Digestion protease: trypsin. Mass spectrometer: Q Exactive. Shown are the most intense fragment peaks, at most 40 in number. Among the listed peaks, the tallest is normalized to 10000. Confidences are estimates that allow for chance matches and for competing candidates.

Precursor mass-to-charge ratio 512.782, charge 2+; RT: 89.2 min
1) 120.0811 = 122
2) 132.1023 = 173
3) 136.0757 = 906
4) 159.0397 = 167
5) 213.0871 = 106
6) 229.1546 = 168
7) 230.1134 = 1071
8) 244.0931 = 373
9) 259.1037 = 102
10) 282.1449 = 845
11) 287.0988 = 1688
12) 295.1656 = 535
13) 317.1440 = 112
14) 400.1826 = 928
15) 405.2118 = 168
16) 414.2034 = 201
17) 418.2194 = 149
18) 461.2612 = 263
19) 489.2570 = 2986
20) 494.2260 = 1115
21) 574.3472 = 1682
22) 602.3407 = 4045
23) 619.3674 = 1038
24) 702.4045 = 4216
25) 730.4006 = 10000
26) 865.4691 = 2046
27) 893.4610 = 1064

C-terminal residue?
L/I (leucine or isoleucine).

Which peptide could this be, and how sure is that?
RFNALQYL
Reliability: very high, 99%
Also possible: none

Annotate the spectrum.
120.0811 (immonium F), 132.1023 (y1), 136.0757 (immonium Y), 295.1656 (y2), 405.2118 (y3-H2O), 418.2194 (b3), 461.2612 (a4), 489.2570 (b4), 574.3472 (a5), 602.3407 (b5), 702.4045 (a6), 730.4006 (b6), 865.4691 (a7), 893.4610 (b7)

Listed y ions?
y1 and y2.

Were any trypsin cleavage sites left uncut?
1 altogether: after R1.

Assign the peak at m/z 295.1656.
That peak, m/z 295.1656, is y2: the last 2 residues (YL), charge 1+.